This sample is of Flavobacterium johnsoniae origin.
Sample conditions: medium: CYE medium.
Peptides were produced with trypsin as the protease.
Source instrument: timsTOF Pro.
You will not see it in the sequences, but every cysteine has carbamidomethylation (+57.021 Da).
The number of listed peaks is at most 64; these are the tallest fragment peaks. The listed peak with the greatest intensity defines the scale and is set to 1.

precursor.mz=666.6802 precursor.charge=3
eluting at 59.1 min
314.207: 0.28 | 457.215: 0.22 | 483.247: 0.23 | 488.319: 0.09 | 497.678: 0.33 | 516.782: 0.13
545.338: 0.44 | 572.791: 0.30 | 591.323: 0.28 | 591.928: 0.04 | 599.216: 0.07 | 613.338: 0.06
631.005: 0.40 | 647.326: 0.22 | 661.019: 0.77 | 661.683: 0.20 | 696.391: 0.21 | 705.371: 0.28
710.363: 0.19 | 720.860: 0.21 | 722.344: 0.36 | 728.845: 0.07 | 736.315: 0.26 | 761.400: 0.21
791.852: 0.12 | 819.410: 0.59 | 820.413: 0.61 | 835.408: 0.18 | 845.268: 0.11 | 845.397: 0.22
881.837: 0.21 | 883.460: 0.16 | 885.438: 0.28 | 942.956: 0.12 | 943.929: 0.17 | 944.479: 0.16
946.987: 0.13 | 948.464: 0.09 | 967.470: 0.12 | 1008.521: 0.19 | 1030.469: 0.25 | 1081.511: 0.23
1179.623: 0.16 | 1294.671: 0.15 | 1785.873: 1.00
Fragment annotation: 314.207 = b3; 488.319 = y4; 516.782 = b9-H2O^2+; 545.338 = y5; 647.326 = b11^2+; 705.371 = y6; 720.860 = y12^2+; 819.410 = y7; 820.413 = y7 isotope; 942.956 = y16^2+; 948.464 = y8; 1179.623 = b10; 1785.873 = y15
Suggested sequence: IVTLMHINQENCGTLVR
Reliability: 99%
Modifications: only the fixed ones
Elemental formula: C84H144N26O26S2
Calculated mass: 1997.0187 Da
Mass error: +0.1 ppm
Explained intensity: 38%
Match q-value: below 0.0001
Protein: Uncharacterized protein (SAMN05444388_10270, A0A1M5IF02)
Protein positions: 100-116
Observed mass: 1997.019 Da